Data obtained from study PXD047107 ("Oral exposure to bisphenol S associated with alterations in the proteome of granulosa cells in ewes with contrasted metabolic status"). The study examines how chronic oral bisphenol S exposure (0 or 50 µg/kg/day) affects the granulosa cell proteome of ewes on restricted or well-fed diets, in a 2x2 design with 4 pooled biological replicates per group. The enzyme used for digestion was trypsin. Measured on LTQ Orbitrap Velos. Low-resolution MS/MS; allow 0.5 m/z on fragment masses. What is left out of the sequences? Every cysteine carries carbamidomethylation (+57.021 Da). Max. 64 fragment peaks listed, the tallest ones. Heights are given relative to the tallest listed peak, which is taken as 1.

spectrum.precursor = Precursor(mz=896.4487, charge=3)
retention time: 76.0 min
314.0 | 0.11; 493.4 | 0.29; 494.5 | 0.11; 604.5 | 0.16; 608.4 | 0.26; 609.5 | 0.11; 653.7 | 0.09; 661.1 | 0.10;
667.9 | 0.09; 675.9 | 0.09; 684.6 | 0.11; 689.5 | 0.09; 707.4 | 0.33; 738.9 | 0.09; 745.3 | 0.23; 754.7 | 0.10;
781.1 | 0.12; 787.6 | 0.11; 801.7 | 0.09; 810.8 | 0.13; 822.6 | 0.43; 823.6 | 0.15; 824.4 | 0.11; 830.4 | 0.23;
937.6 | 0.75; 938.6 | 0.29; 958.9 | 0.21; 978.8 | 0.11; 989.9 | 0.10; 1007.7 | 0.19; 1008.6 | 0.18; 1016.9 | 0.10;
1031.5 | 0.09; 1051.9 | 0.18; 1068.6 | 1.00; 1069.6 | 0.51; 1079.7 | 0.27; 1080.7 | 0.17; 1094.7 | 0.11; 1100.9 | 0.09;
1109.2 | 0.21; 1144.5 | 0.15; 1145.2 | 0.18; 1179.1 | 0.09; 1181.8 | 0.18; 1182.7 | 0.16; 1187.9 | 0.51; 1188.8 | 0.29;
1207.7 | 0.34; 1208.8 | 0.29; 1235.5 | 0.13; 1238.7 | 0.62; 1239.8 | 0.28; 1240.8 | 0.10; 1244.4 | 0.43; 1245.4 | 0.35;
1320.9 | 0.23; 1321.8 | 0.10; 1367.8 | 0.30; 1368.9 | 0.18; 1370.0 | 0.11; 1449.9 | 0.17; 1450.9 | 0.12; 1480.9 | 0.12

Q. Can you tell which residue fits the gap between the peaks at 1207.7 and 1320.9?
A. The residue matching the gap of 113.2 is leucine or isoleucine (L/I), residue mass 113.1.

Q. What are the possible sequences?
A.
- TVLSANADHVAQIEGLMDDVDFKAK: secure

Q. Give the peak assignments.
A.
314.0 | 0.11 unassigned; 493.4 | 0.29 y4; 494.5 | 0.11 y4 isotope; 604.5 | 0.16 b12 2+; 608.4 | 0.26 y5; 609.5 | 0.11 y5 isotope; 653.7 | 0.09 unassigned; 661.1 | 0.10 b13 2+;
667.9 | 0.09 unassigned; 675.9 | 0.09 unassigned; 684.6 | 0.11 y12 2+; 689.5 | 0.09 unassigned; 707.4 | 0.33 y6; 738.9 | 0.09 unassigned; 745.3 | 0.23 unassigned; 754.7 | 0.10 unassigned;
781.1 | 0.12 unassigned; 787.6 | 0.11 unassigned; 801.7 | 0.09 b16-H2O 2+; 810.8 | 0.13 b16 2+; 822.6 | 0.43 y7; 823.6 | 0.15 y7 isotope; 824.4 | 0.11 unassigned; 830.4 | 0.23 unassigned;
937.6 | 0.75 y8; 938.6 | 0.29 y8 isotope; 958.9 | 0.21 y17 2+; 978.8 | 0.11 unassigned; 989.9 | 0.10 unassigned; 1007.7 | 0.19 unassigned; 1008.6 | 0.18 unassigned; 1016.9 | 0.10 unassigned;
1031.5 | 0.09 unassigned; 1051.9 | 0.18 y19 2+; 1068.6 | 1.00 y9; 1069.6 | 0.51 y9 isotope; 1079.7 | 0.27 b11; 1080.7 | 0.17 b11 isotope; 1094.7 | 0.11 unassigned; 1100.9 | 0.09 unassigned;
1109.2 | 0.21 unassigned; 1144.5 | 0.15 y21 2+; 1145.2 | 0.18 unassigned; 1179.1 | 0.09 unassigned; 1181.8 | 0.18 y10; 1182.7 | 0.16 y10 isotope; 1187.9 | 0.51 y22 2+; 1188.8 | 0.29 unassigned;
1207.7 | 0.34 b12; 1208.8 | 0.29 b12 isotope; 1235.5 | 0.13 unassigned; 1238.7 | 0.62 y11; 1239.8 | 0.28 y11 isotope; 1240.8 | 0.10 unassigned; 1244.4 | 0.43 y23 2+; 1245.4 | 0.35 unassigned;
1320.9 | 0.23 b13; 1321.8 | 0.10 b13 isotope; 1367.8 | 0.30 y12; 1368.9 | 0.18 y12 isotope; 1370.0 | 0.11 unassigned; 1449.9 | 0.17 b14; 1450.9 | 0.12 b14 isotope; 1480.9 | 0.12 y13

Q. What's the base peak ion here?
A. That peak, m/z 1068.6, is y9: the last 9 residues (MDDVDFKAK), charge 1+.